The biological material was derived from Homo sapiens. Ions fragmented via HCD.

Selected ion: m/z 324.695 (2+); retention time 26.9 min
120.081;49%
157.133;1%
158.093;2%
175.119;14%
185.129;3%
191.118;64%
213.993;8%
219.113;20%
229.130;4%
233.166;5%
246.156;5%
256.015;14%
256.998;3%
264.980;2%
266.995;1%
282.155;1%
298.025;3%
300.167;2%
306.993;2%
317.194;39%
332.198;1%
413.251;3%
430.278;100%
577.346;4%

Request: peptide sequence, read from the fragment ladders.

The precursor ion at m/z 324.695 carries charge 2+, so its neutral mass is 647.375 Da.

y series, C-terminal residue first, counted from water plus a proton (19.018):
y1 175.119: +156.101 = R
y2 246.156: +71.037 = A
y3 317.194: +71.038 = A
y4 430.278: +113.084 = L/I
y5 577.346: +147.068 = F
The gap from the last y ion to the whole peptide (MH+) is 71.04, which corresponds to A

b ions, from the N-terminus, starting at a proton (1.007):
b2 219.113: +218.106 = a gap that could be A + F
b3 332.198: +113.085 = L/I
From the final b ion to the whole peptide (MH+ minus water): 298.17 = an open gap

Peptide matched to the spectrum: AFIAAR, computed mass 647.375 Da. The steps do not tell L from I, so the letters chosen there are not shown by the ladders.

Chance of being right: 0.99
What each peak is: 430.278 y4, 191.118 a2, 120.081 F immonium, 317.194 y3, 219.113 b2, 175.119 y1, 246.156 y2, 229.130 y2-NH3, 577.346 y5, 185.129 internal IA, 413.251 y4-NH3, 300.167 y3-NH3, 158.093 y1-NH3, 157.133 internal IA-CO, 332.198 b3